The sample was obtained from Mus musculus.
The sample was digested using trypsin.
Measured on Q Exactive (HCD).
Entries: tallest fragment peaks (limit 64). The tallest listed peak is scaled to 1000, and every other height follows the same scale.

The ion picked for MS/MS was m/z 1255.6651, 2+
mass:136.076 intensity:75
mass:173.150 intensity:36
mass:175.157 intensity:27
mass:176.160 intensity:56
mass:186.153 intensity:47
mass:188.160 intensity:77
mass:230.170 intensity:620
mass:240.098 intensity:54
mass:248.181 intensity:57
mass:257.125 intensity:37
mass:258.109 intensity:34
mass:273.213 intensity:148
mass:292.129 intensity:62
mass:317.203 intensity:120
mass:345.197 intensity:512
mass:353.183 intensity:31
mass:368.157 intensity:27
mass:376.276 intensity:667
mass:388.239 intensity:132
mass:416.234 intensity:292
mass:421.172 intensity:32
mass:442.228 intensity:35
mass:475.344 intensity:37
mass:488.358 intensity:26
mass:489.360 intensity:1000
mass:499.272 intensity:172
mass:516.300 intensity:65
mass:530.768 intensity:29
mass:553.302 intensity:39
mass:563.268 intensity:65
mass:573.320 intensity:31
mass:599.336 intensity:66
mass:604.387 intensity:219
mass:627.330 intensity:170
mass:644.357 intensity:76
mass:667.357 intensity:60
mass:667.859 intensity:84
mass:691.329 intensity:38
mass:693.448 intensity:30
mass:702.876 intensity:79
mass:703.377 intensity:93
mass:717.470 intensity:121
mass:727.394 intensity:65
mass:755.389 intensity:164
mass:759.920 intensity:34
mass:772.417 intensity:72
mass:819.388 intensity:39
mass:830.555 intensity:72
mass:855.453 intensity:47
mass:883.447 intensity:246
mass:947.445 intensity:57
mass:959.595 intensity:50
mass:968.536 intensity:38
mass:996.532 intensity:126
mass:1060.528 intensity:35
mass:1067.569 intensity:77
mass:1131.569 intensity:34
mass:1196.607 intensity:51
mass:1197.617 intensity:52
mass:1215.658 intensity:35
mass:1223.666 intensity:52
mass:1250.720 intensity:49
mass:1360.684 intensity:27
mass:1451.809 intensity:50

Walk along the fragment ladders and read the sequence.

The precursor ion at m/z 1255.6651 carries charge 2+, so its neutral mass is 2509.316 Da.

y series | from C-terminus | start H2O + H+ (19.018):
y1 376.276: +357.258 = K(+229.16)
y2 489.360: +113.084 = L/I
y3 604.387: +115.027 = D
y4 717.470: +113.083 = L/I
y5 830.555: +113.085 = L/I
y6 959.595: +129.040 = E
y8 1250.720: +291.125 = a gap that fits Q + Y (order open)
Intact peptide (MH+) less the final y ion: 1259.60 = a gap (residues unknown)

b ladder from the N-terminus, baseline proton = 1.007:
b1 345.197: +344.190 = D with the terminal +229.16
b2 416.234: +71.037 = A
b3 563.268: +147.034 = M(+15.99)
b4 691.329: +128.061 = Q
b5 819.388: +128.059 = Q
b6 947.445: +128.057 = Q
b7 1060.528: +113.083 = L/I
b8 1131.569: +71.041 = A

The complement of y 1250.720 lies 129.04 from b 1131.569: E

Reading, N- to C-terminus: (+229.16)-DAM(+15.99)QQQLAE[gap 291.125]ELLDLK(+229.16) (unresolved stretches are given as masses). L = Leu or Ile.

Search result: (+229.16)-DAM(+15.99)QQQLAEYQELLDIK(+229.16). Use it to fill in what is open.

YQ accounts for the 291.125 gap (calc. 291.122).
Whole peptide: calculated 2509.314 Da, measured 2509.316.

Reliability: firm
Peak identities: 136.076 (immonium Y) | 230.170 (intact tag) | 240.098 (int(QE-H2O)) | 257.125 (int(QQ)) | 258.109 (int(QE)) | 292.129 (int(YQ)) | 317.203 (a1) | 345.197 (b1) | 376.276 (y1) | 388.239 (a2) | 416.234 (b2) | 421.172 (int(EYQ)) | 442.228 (int(QLAE)) | 489.360 (y2) | 499.272 (b3-CH4SO) | 563.268 (b3) | 604.387 (y3) | 627.330 (b4-CH4SO) | 691.329 (b4) | 717.470 (y4) | 755.389 (b5-CH4SO) | 819.388 (b5) | 830.555 (y5) | 883.447 (b6-CH4SO) | 947.445 (b6) | 959.595 (y6) | 996.532 (b7-CH4SO) | 1060.528 (b7) | 1067.569 (b8-CH4SO) | 1131.569 (b8) | 1196.607 (b9-CH4SO) | 1197.617 (b9-CH4SO 13C) | 1223.666 (p-CH4SO²⁺) | 1250.720 (y8)